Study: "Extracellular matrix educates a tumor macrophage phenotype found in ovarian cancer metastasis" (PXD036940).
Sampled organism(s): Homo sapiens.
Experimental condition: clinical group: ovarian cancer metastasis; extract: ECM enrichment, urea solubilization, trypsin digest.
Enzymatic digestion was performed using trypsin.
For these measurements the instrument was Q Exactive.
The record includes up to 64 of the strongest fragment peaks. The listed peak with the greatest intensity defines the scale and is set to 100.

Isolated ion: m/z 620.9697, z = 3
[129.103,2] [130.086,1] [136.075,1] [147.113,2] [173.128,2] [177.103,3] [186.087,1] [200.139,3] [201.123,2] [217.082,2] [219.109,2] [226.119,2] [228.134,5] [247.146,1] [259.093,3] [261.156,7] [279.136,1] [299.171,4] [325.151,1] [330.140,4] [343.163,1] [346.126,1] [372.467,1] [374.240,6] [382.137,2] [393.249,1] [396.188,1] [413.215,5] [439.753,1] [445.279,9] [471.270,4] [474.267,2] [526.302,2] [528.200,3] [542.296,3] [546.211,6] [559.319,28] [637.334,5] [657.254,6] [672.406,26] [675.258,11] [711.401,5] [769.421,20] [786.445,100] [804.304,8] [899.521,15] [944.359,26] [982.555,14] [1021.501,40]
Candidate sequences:
1. SGGQSEEEASINLNAINK	99%
Modified residues: none | Precursor mass error: +0.6 ppm | Explained intensity: 77% | Bond coverage: 12 of 17 | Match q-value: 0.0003 | Taxon: Homo sapiens
Interpreted peaks: 129.103: y1-H2O; 130.086: y1-NH3; 147.113: y1; 173.128: int(SI-CO); 186.087: int(GQ); 200.139: int(IN-CO); 201.123: int(SI); 217.082: int(SE); 228.134: int(IN); 259.093: int(EE); 261.156: y2; 299.171: int(LNA); 330.140: b4; 346.126: int(SEE); 374.240: y3; 413.215: int(NLNA); 445.279: y4; 528.200: b6-H2O; 542.296: y5-NH3; 546.211: b6; 559.319: y5; 657.254: b7-H2O; 672.406: y6; 675.258: b7; 769.421: y7-NH3; 786.445: y7; 804.304: b8; 899.521: y8; 944.359: b10-H2O